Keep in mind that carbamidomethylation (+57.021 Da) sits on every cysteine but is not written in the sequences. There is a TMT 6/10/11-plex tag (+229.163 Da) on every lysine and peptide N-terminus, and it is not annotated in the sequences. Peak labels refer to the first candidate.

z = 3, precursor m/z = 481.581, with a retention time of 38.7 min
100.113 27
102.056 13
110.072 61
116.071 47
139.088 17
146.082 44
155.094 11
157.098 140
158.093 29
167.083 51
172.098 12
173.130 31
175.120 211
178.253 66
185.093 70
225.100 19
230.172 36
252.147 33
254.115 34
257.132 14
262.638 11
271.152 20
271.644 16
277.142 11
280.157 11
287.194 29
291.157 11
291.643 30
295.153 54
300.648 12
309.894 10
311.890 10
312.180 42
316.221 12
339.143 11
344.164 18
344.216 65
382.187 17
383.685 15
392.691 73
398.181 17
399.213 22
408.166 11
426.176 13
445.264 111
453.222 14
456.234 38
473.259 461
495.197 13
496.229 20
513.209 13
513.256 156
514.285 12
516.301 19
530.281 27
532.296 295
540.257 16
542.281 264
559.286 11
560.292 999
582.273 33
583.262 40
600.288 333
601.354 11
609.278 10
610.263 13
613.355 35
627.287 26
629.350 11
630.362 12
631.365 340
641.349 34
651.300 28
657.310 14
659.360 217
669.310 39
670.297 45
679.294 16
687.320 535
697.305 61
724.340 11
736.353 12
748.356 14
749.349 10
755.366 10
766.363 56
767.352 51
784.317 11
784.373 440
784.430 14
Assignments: 175.120: y1, 312.180: y2, 399.213: y3, 456.234: y4, 513.256: y5, 257.132: y5^2+, 600.288: y6, 300.648: y6^2+, 687.320: y7, 344.164: y7^2+, 784.373: y8, 392.691: y8^2+, 287.194: b1, 344.216: b2, 473.259: b3, 560.292: b4, 659.360: b5, 158.093: y1-17, 295.153: y2-17, 382.187: y3-17, 496.229: y5-17, 582.273: y6-18, 583.262: y6-17, 291.643: y6-18^2+, 669.310: y7-18, 670.297: y7-17, 766.363: y8-18, 767.352: y8-17, 383.685: y8-18^2+, 542.281: b4-18, 641.349: b5-18, 316.221: a2, 445.264: a3, 532.296: a4, 631.365: a5, 157.098: internal PS-28, 167.083: internal PS-18, 185.093: internal PS, 225.100: internal SH, 339.143: internal GGSH, 110.072: immonium H, 230.172: whole tag
Call: GGQ(deam)SVPSSGGSHR, 0.99
Chemical formula: C55[13C]4H96N19[15N]O22; Calculated monoisotopic mass: 1441.7113 Da; Matched intensity: 86%; Backbone bonds with an ion: 12 of 12; From protein: Peptidase U62 modulator of DNA gyrase (Dhaf_4088, B8FT81); Location: 470-482; Order taken from the database: none

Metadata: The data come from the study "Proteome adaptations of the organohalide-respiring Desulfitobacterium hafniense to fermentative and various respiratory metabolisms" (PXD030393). The sample derives from Desulfitobacterium hafniense DCB-2. Digestion of the proteins employed trypsin. Instrument: Orbitrap Fusion Lumos (fragmentation by HCD).